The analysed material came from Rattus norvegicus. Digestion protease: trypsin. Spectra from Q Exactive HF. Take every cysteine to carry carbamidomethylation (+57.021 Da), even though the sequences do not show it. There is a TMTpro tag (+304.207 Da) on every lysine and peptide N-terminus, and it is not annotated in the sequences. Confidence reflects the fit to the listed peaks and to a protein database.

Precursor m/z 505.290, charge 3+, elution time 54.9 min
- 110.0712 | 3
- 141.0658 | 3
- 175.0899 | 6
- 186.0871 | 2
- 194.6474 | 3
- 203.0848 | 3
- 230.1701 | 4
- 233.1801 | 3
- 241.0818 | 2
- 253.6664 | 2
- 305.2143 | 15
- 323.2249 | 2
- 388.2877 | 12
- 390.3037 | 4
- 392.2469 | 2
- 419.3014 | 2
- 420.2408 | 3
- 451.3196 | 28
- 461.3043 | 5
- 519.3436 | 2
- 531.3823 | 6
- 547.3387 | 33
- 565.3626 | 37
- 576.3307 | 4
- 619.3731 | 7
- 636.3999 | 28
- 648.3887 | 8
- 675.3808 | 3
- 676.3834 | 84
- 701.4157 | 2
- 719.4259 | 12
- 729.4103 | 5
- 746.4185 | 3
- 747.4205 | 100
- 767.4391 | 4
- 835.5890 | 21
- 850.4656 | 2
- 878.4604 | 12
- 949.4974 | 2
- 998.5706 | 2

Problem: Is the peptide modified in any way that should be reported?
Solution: No.

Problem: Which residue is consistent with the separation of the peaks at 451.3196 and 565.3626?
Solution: The gap comes to 114.0430. The residue that fits is asparagine (N), residue mass 114.0429.

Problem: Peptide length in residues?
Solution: Length: 8 residues.

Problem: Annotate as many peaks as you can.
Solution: 451.3196 y1, 565.3626 y2, 636.3999 y3, 767.4391 y4, 547.3387 b2, 676.3834 b3, 747.4205 b4, 878.4604 b5, 949.4974 b6, 619.3731 y3-NH3, 729.4103 b4-H2O, 390.3037 a1, 519.3436 a2, 648.3887 a3, 719.4259 a4, 850.4656 a5, 175.0899 int. AM-CO, 186.0871 int. AN, 203.0848 int. AM, 305.2143 tag ion

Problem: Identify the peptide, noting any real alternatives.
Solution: LEEAMANK (99%)

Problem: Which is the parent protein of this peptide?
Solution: Glutathione S-transferase omega-1 (Gsto1, Q9Z339), residues 153 to 160.

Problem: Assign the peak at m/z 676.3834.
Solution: The signal at m/z 676.3834 corresponds to b3, namely the first 3 residues (LEE), charge 1+.